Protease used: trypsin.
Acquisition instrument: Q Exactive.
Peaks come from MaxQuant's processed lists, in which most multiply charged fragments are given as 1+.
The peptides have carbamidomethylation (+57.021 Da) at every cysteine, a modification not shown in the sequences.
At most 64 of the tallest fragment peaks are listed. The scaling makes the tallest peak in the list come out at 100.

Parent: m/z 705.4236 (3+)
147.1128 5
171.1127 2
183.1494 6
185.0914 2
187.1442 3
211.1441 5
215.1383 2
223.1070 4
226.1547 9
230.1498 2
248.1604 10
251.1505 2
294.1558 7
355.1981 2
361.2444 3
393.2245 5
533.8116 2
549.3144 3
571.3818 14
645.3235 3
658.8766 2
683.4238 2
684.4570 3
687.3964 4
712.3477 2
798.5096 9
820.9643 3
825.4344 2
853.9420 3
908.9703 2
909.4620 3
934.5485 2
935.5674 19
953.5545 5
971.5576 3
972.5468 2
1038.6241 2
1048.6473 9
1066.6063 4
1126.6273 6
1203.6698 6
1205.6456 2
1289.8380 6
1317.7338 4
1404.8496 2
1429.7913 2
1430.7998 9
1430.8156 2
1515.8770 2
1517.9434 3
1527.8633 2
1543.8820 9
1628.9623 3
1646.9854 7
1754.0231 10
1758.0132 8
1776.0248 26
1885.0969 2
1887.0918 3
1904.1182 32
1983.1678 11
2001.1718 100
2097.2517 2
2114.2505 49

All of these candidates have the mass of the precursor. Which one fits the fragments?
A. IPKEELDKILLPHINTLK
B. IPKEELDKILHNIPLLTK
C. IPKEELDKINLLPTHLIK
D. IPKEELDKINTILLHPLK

Choice B, IPKEELDKILHNIPLLTK.

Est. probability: 0.99
Peak labels: y_1 147.1128, y_2 248.1604, y_3 361.2444, y_5 571.3818, y_7 798.5096, y_8 935.5674, y_9 1048.6473, y_11 1289.8380, y_12 1404.8496, y_13 1517.9434, y_14 1646.9854, y_15 1776.0248, y_16 1904.1182, y_17 2001.1718, b_2 211.1441, b_7 825.4344, b_9 1066.6063, b_9++ 533.8116, b_11++ 658.8766, b_12 1430.7998, b_13 1543.8820, b_14++ 820.9643, b_15 1754.0231, y_2-H2O 230.1498, y_14-H2O 1628.9623, y_15-H2O 1758.0132, y_16-NH3 1887.0918, y_17-H2O 1983.1678, a_2 183.1494, a_9 1038.6241, p 2114.2505, internal-LT-CO 187.1442, internal-LT 215.1383, internal-PK 226.1547, internal-LH 251.1505, internal-PKE 355.1981, internal-PKEELD 712.3477